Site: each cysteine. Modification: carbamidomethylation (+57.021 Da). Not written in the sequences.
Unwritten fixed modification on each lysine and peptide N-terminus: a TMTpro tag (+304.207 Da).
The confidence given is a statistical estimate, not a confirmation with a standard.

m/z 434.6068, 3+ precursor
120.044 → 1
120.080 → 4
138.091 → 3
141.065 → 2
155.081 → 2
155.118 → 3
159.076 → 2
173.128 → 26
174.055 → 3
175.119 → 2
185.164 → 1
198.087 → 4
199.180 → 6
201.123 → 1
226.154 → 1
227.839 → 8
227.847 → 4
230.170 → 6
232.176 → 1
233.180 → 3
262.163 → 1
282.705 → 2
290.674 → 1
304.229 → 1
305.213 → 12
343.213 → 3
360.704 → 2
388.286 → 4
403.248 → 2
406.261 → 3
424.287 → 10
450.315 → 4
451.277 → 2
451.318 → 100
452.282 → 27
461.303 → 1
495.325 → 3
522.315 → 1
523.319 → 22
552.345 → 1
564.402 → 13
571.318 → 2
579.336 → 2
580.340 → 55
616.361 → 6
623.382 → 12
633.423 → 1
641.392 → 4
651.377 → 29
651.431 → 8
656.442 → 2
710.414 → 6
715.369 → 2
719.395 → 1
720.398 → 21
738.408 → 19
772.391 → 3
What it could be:
1. FAGASIK (99%)
Mods: only the fixed ones | Molecular formula: C48[13C]14H102N10[15N]4O15 | Monoisotopic mass: 1300.8000 Da | Mass error: -1.1 ppm | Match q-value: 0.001
Ions assigned: 451.318 y1+ | 580.340 b3+ | 651.377 b4+ | 452.282 b1+ | 173.128 int. SI-CO | 523.319 b2+ | 720.398 b5-H2O+ | 738.408 b5+ | 564.402 y2+ | 623.382 a4+ | 305.213 cleaved tag | 424.287 a1+ | 651.431 y3+ | 710.414 a5+ | 120.080 imm(F) | 495.325 a2+ | 159.076 int. AS | 282.705 y2++ | 141.065 int. AS-H2O | 201.123 int. SI | 633.423 y3-H2O+ | 552.345 a3+

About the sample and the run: Taxonomy: Homo sapiens. Sample details: method: TMTpro 18-plex, Orbitrap HCD MS2. Protease used: trypsin. For these spectra the fragmentation method was HCD.